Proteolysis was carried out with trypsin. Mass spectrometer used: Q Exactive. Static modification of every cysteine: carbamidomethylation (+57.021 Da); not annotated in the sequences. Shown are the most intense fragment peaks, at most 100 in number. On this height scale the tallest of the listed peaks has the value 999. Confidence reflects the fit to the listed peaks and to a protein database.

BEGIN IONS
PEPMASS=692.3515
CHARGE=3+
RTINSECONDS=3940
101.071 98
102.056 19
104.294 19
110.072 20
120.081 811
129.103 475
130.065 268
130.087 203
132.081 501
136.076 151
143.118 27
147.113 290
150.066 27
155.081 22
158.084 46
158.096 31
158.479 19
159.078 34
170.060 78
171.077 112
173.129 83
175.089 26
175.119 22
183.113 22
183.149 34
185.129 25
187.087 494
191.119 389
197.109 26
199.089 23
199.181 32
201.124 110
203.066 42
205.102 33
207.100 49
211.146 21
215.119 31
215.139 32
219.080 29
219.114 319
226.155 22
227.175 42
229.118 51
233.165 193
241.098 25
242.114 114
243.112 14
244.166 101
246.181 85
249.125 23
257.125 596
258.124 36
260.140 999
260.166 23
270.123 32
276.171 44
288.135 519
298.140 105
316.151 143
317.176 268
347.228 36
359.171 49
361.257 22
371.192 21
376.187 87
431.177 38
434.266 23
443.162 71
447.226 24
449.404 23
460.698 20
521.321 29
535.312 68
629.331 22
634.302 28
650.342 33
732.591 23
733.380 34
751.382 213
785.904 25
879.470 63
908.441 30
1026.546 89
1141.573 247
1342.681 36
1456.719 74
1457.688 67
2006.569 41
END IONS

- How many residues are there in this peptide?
  Number of residues: 18.

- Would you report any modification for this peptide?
  No, none to report.

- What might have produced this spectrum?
    TWAFIDSLDFKTDTSTVK (firm)

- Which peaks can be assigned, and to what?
  120.08 immonium F, 129.10 y1-H2O, 130.09 y1-NH3, 147.11 y1, 246.18 y2, 260.14 a2, 270.12 b2-H2O, 288.14 b2, 298.14 IDS-H2O internal, 316.15 IDS internal, 347.23 y3, 359.17 b3, 376.19 FID internal, 431.18 DSLD internal, 434.27 y4, 447.23 AFID internal, 535.31 y5, 650.34 y6, 733.38 y7-H2O, 751.38 y7, 879.47 y8, 1026.55 y9, 1141.57 y10, 1456.72 y13

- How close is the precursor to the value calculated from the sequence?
  Against the calculated m/z of 692.3492, the error is +3.3 ppm.

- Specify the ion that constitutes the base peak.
  Ion a2 is the peak at m/z 260.140: the first 2 residues (TW), charge 1+, minus CO.

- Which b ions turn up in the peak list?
  b2 and b3.